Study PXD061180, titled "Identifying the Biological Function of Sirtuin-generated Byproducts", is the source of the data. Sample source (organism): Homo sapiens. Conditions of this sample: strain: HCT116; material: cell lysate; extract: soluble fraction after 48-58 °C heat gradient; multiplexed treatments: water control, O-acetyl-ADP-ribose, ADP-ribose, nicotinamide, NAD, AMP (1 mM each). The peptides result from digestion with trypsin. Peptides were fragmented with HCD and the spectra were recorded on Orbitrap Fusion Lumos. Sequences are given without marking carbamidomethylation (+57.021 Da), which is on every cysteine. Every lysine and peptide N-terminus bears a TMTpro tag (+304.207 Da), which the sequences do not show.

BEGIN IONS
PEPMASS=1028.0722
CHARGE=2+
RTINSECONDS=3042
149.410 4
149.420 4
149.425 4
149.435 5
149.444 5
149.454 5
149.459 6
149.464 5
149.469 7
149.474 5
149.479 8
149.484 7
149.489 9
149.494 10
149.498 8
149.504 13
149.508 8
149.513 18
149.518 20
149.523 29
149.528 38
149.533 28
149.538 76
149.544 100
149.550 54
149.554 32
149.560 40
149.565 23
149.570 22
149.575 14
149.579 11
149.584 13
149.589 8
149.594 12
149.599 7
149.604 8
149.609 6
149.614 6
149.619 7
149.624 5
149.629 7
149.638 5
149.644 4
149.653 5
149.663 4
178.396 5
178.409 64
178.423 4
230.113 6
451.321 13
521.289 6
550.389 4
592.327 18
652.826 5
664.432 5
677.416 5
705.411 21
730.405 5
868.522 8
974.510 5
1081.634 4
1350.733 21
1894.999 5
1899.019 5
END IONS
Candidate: SEALPGDNVGFNVK
ID confidence: 90%
Modified residues: only the fixed ones; Share of listed intensity explained: 12%; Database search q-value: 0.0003; Termini: one end was not made by the enzyme; Order taken from the database: S1-E2, P5-D7, N8-V9, G10-F11
What each peak is: 451.321 y1, 521.289 b2, 550.389 y2, 592.327 b3, 664.432 y3, 677.416 a4, 705.411 b4, 868.522 y5, 974.510 b7, 1081.634 y7, 1350.733 y10